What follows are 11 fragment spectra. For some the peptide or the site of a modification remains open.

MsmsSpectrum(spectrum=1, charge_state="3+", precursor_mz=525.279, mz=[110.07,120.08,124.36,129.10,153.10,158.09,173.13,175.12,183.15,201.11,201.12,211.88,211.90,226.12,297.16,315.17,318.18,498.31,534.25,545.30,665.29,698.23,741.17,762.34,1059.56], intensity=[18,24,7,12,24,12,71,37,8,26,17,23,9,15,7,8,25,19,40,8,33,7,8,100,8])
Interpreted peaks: 175.12 = y1 | 318.18 = y2 | 534.25 = y4 | 665.29 = y5 | 762.34 = y6 | 1059.56 = y9 | 201.12 = b2 | 315.17 = b3 | 158.09 = y1-NH3 | 297.16 = b3-H2O | 173.13 = a2
Putative peptide: SLNTVLALPMSEE(+14.02)R (0.85); else SLNTVLALPMSE(+14.02)ER (0.05)
Same sequence; the site is what is uncertain.

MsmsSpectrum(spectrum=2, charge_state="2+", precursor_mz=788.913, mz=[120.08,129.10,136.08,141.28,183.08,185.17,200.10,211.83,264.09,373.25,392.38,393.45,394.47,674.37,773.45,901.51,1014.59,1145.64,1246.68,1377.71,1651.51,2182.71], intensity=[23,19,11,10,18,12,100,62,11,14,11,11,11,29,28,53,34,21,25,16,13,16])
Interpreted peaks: 373.25 = y3 | 773.45 = y7 | 901.51 = y8 | 1014.59 = y9 | 1145.64 = y10 | 1246.68 = y11 | 1377.71 = y12 | 200.10 = b2 | 183.08 = b2-NH3
Putative peptide: AQMTMIQAITDALR(+14.02) (0.70); else AQMTMIQAITD(+14.02)ALR (0.20); else anything else (0.10)
Same sequence; the site is what is uncertain.

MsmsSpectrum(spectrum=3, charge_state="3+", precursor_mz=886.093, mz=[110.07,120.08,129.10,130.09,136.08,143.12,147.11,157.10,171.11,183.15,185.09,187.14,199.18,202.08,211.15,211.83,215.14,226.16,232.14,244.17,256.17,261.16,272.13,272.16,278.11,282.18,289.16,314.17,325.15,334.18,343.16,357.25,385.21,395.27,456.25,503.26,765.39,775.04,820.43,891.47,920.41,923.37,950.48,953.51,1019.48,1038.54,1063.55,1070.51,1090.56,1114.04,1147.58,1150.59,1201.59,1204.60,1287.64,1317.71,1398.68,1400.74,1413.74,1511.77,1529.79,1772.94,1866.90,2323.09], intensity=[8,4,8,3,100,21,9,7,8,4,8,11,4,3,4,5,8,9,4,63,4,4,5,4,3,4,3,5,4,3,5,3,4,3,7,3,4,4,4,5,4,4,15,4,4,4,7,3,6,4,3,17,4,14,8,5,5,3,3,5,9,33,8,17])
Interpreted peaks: 232.14 = y2 | 503.26 = y4 | 765.39 = y6 | 950.48 = y8 | 1063.55 = y9 | 1150.59 = y10 | 1287.64 = y11 | 1400.74 = y12 | 1866.90 = y16 | 2323.09 = y21 | 775.04 = y21+++ | 171.11 = b2 | 334.18 = b3 | 1019.48 = b19-NH3++ | 143.12 = a2 | 157.10 = internal-PS-CO | 185.09 = internal-PS | 272.13 = internal-QE(+14.02) | 278.11 = internal-NY | 343.16 = internal-PSSA | 110.07 = immonium H | 136.08 = immonium Y
Putative peptide: GIYPSSANYSTDLHSLGQYVQE(+14.02)GR (0.40); else anything else (0.60)

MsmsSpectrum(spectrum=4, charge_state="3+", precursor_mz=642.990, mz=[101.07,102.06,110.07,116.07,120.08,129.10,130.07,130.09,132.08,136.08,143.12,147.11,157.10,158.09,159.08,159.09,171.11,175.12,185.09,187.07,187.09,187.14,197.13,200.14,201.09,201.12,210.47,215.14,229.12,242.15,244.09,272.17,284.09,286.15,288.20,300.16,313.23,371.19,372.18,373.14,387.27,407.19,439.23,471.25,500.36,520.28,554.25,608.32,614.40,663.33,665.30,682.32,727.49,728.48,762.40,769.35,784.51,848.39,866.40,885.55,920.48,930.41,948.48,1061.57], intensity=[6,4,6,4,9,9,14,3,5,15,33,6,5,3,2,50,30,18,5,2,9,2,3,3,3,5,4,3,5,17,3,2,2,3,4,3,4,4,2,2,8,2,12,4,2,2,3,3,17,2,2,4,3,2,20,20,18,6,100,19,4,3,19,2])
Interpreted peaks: 175.12 = y1 | 439.23 = y3 | 554.25 = y4 | 682.32 = y5 | 769.35 = y6 | 866.40 = y7 | 407.19 = b3 | 520.28 = b4 | 663.33 = b5 | 762.40 = b6 | 948.48 = b7 | 1061.57 = b8 | 158.09 = y1-NH3 | 848.39 = y7-H2O | 920.48 = a7 | 157.10 = internal-PS-CO | 185.09 = internal-PS | 201.12 = internal-DI-CO | 229.12 = internal-DI | 244.09 = internal-QD | 286.15 = internal-VW | 372.18 = internal-DIE(+14.02) | 471.25 = internal-DIE(+14.02)V | 101.07 = immonium Q | 136.08 = immonium Y | 159.09 = immonium W
Putative peptide: KYDIE(+14.02)VWIPSQDTYR (0.90)

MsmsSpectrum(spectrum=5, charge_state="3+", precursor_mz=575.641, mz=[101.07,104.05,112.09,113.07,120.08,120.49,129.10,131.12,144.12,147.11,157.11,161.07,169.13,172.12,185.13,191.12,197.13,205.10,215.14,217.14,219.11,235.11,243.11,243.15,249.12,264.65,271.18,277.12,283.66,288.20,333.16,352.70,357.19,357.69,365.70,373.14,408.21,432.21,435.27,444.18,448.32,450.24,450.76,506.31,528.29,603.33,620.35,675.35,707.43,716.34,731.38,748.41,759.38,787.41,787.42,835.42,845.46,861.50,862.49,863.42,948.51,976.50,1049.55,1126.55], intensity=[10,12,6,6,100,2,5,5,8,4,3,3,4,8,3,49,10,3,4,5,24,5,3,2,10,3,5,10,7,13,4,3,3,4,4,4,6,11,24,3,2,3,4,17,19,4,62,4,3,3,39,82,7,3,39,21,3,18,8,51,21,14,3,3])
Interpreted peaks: 288.20 = y2 | 435.27 = y3 | 506.31 = y4 | 620.35 = y5 | 748.41 = y6 | 861.50 = y7 | 1049.55 = y9 | 528.29 = b4 | 264.65 = b4++ | 675.35 = b5 | 863.42 = b7 | 432.21 = b7++ | 976.50 = b8 | 157.11 = y1-H2O | 271.18 = y2-NH3 | 603.33 = y5-NH3 | 731.38 = y6-NH3 | 357.69 = b6-H2O++ | 835.42 = a7 | 948.51 = a8 | 191.12 = internal-AF-CO | 205.10 = internal-FG | 219.11 = internal-AF | 243.11 = internal-QN | 333.16 = internal-NAF | 101.07 = immonium Q | 104.05 = immonium M | 112.09 = immonium R-NH3 | 120.08 = immonium F
Putative peptide: RKQDFGMIQNAFIR at M+1 (0.99)

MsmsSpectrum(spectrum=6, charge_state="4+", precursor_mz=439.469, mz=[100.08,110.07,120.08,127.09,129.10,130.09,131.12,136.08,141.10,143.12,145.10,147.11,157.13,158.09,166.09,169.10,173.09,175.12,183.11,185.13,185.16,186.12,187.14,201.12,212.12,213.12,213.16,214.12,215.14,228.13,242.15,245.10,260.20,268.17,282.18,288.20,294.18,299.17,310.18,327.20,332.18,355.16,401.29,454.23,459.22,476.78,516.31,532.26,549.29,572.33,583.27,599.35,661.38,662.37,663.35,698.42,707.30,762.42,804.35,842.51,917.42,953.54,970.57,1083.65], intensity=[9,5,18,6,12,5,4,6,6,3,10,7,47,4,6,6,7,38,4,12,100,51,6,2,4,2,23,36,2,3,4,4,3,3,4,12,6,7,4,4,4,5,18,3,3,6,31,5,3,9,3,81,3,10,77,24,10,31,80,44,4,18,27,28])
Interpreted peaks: 147.11 = y1 | 663.35 = y6 | 332.18 = y6++ | 213.16 = b2 | 327.20 = b3 | 129.10 = y1-H2O | 130.09 = y1-NH3 | 173.09 = y3-H2O++ | 310.18 = b3-NH3 | 185.16 = a2 | 110.07 = immonium H | 120.08 = immonium F | 136.08 = immonium Y
Putative peptide: VLNSYHTFEGRSSEK at M+1 (0.55); else anything else (0.45)

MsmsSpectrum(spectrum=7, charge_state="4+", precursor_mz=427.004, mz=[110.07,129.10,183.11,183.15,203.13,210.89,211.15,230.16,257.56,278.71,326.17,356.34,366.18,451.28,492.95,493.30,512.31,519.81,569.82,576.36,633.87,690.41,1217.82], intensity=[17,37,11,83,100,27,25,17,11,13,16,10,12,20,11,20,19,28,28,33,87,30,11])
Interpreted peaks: 230.16 = y3++ | 451.28 = y7++ | 519.81 = y8++ | 576.36 = y9++ | 633.87 = y10++ | 690.41 = y11++ | 492.95 = y12+++ | 129.10 = y1-H2O | 326.17 = internal-PID | 366.18 = internal-DIH | 110.07 = immonium H
Putative peptide: AGVPIDIHLTLDRRK at M+1 (0.99)

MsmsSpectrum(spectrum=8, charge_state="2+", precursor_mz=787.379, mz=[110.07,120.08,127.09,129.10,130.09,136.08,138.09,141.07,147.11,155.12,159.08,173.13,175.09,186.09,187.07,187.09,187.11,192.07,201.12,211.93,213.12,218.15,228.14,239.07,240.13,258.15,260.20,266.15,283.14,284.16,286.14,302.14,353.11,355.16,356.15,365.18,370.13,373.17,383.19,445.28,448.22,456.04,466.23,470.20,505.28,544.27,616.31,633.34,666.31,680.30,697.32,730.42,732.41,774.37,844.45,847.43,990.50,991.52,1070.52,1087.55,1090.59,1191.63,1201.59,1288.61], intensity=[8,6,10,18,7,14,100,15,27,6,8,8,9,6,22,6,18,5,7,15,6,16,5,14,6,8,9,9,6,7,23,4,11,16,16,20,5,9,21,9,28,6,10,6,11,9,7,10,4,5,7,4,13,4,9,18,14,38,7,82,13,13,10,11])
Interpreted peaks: 147.11 = y1 | 260.20 = y2 | 505.28 = y4 | 633.34 = y5 | 732.41 = y6 | 847.43 = y7 | 990.50 = y8 | 1087.55 = y9 | 544.27 = y9++ | 1201.59 = y10 | 1288.61 = y11 | 187.07 = b2 | 286.14 = b3 | 373.17 = b4 | 129.10 = y1-H2O | 130.09 = y1-NH3 | 616.31 = y5-NH3 | 1070.52 = y9-NH3 | 355.16 = b4-H2O | 470.20 = b5-NH3 | 159.08 = a2 | 258.15 = a3 | 302.14 = internal-DVS | 356.15 = internal-PE(+14.02)D
Putative peptide: ADVSNPE(+14.02)DVQNMIK (0.85); else anything else (0.15)

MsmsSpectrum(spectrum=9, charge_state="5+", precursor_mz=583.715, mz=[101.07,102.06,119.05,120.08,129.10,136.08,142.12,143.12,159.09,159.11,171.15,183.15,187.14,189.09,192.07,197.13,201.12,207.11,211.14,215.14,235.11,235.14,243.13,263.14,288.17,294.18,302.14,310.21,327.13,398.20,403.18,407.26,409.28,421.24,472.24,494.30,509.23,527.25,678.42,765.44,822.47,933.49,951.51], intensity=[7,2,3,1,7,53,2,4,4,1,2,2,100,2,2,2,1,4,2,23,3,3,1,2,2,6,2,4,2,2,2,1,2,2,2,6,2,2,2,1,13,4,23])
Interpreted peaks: 159.11 = y3++ | 678.42 = y6 | 933.49 = y16++ | 215.14 = b2 | 129.10 = y1-H2O | 201.12 = y2-NH3 | 197.13 = b2-H2O | 187.14 = a2 | 207.11 = internal-YA-CO | 235.11 = internal-YA | 102.06 = immonium E | 120.08 = immonium F | 136.08 = immonium Y
Putative peptide: TLTLLKGSYAIALFDNDNRETIFVAK at M+1 (0.15); else TLTLLKGSYAIALFDNDN(+0.98)RETIFVAK (0.15); else TLTLLKGSYAIALFDN(+0.98)DNRETIFVAK (0.15); else anything else (0.55)
The 1 Da shift has two readings: isotope or deamidation.

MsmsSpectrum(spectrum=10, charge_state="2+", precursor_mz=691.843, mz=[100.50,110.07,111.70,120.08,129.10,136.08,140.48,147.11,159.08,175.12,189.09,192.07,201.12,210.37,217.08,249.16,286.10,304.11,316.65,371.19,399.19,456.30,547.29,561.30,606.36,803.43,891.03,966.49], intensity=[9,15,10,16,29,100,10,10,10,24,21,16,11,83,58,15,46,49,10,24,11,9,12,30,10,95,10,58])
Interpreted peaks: 175.12 = y1 | 561.30 = y5 | 803.43 = y7 | 966.49 = y8 | 217.08 = b2 | 304.11 = b3 | 286.10 = b3-H2O | 399.19 = b4-H2O | 189.09 = a2 | 201.12 = internal-SL | 136.08 = immonium Y
Putative peptide: TDSLYIEGVSE(+14.02)R (0.55); else TDSLYIE(+14.02)GVSER (0.30); else anything else (0.15)
Same sequence; the site is what is uncertain.

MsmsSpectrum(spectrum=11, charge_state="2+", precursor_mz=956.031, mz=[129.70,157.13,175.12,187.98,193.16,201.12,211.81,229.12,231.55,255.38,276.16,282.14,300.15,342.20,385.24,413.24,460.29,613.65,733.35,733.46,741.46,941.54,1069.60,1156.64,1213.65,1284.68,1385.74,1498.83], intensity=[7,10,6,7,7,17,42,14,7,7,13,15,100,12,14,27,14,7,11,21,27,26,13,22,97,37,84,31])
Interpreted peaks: 175.12 = y1 | 276.16 = y2 | 460.29 = y4 | 741.46 = y7 | 941.54 = y9 | 1069.60 = y10 | 1156.64 = y11 | 1213.65 = y12 | 1284.68 = y13 | 1385.74 = y14 | 1498.83 = y15 | 229.12 = b2 | 300.15 = b3 | 413.24 = b4 | 282.14 = b3-H2O | 201.12 = a2 | 385.24 = a4
Putative peptide: EVAIITAGSQGE(+14.02)PLAALTR (0.90)

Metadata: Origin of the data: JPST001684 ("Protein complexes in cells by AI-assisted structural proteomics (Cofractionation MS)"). The sample is from Bacillus subtilis subsp. subtilis str. 168. The proteins underwent trypsin digestion. MS used: Q Exactive.